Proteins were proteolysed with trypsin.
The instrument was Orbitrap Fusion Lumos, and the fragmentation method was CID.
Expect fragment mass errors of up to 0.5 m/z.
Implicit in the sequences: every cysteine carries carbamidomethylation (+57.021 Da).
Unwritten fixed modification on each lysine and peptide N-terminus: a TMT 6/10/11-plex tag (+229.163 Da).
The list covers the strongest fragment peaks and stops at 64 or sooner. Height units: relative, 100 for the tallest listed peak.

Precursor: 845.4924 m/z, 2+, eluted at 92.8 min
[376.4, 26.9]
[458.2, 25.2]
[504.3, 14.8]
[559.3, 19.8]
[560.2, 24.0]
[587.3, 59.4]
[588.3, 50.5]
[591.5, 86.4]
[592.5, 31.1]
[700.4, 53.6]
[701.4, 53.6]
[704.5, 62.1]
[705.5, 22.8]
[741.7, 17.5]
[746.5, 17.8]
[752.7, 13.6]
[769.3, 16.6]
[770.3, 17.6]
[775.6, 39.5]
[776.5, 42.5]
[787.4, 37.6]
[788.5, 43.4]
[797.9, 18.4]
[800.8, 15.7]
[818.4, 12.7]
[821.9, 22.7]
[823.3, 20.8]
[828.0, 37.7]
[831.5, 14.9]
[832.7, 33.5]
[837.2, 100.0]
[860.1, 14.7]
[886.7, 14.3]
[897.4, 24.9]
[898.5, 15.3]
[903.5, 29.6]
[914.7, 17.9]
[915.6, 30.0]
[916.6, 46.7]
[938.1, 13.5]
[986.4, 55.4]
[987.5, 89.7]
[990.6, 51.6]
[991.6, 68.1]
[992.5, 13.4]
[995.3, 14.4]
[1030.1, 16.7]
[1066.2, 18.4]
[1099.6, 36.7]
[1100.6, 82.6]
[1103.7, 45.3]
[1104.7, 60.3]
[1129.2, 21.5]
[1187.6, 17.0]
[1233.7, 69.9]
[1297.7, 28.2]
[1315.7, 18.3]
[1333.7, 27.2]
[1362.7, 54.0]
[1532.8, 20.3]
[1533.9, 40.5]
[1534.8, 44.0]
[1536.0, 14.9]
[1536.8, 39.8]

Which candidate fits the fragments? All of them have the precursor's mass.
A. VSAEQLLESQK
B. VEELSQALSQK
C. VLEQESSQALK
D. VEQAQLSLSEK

B, sequence VEELSQALSQK. b and y ions matched to peaks: 4 for A, 15 for B, 6 for C and 6 for D.

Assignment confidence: 99%
Fragment ions:
- 376.4: y1
- 504.3: y2
- 591.5: y3
- 704.5: y4
- 775.6: y5
- 903.5: y6
- 990.6: y7
- 1103.7: y8
- 458.2: b2
- 587.3: b3
- 700.4: b4
- 787.4: b5
- 915.6: b6
- 986.4: b7
- 1099.6: b8
- 769.3: b5-H2O
- 1297.7: b10-NH3
- 559.3: a3
- 592.5: y3 13C
- 705.5: y4 13C